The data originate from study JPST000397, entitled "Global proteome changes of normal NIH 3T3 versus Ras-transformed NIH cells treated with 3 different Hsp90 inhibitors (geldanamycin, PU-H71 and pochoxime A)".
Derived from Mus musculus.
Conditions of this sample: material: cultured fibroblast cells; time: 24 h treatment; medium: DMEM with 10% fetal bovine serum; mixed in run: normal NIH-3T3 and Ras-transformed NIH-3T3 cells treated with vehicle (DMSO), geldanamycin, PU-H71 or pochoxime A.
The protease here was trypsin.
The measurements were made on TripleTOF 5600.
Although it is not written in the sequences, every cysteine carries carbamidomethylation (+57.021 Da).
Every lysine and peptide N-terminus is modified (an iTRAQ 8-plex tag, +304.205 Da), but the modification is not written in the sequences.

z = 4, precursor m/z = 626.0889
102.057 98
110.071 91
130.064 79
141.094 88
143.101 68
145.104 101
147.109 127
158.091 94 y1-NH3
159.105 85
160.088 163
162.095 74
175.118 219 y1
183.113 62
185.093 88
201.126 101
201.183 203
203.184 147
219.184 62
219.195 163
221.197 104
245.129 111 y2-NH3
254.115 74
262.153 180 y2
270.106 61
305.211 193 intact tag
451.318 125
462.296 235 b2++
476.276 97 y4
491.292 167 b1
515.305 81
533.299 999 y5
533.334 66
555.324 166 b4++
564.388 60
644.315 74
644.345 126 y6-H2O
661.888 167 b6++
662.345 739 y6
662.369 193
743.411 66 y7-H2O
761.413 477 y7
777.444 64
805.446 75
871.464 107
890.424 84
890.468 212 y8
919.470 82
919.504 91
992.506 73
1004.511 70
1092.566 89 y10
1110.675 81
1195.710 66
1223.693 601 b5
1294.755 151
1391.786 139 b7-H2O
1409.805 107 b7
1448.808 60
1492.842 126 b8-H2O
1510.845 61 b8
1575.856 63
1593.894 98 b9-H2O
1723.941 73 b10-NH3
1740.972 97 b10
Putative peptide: WKGENVSTTEVEGTLSR [high]
Mods: only the fixed ones
Calculated mass: 2500.3383 Da
Mass error: -4.7 ppm
Matched intensity: 60%
Bond coverage: 14 of 16
Species: Mus musculus
Order not fixed by the main ion series: G3-E4, T14-L15